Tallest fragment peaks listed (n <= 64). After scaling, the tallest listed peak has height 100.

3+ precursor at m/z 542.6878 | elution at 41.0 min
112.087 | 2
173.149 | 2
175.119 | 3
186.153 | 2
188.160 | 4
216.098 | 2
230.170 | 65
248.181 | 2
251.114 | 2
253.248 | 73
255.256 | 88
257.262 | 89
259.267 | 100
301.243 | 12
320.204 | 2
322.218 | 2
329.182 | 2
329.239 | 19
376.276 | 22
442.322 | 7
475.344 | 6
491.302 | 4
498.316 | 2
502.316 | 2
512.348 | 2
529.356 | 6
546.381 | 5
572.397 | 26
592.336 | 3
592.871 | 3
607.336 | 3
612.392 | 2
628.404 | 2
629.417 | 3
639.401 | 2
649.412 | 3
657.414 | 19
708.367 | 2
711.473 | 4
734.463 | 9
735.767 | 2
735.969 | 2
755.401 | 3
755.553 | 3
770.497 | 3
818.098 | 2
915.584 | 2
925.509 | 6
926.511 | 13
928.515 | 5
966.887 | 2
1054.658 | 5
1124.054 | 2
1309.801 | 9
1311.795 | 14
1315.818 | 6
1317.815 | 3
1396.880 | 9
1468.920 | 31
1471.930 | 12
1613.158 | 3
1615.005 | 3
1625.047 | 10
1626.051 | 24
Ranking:
1. (tmt)-VISQIQRPVK(tmt)	confident, 99%
Formula: C68[13C]8H134N18[15N]2O18 | Explained intensity: 29% | Backbone bonds with an ion: 8 of 9 | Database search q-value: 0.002 | Neutral mass: 1625.042 Da | Specificity: one end was not made by the enzyme
Peak assignments: 112.09 [imm(R-NH3)], 230.17 [tag ion], 301.24 [a1], 329.24 [b1], 376.28 [y1], 442.32 [b2], 475.34 [y2], 529.36 [b3], 572.40 [y3], 592.87 [y8++], 629.42 [a4], 639.40 [b4-H2O], 649.41 [y9++], 657.41 [b4], 711.47 [y4-NH3], 770.50 [b5], 1054.66 [b7], 1626.05 [precursor]

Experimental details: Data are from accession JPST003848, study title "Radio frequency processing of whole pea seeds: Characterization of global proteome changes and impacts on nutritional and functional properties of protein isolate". The sample was sourced from Lathyrus oleraceus subsp. oleraceus. The peptides come from proteins digested with trypsin. The instrument was Q Exactive.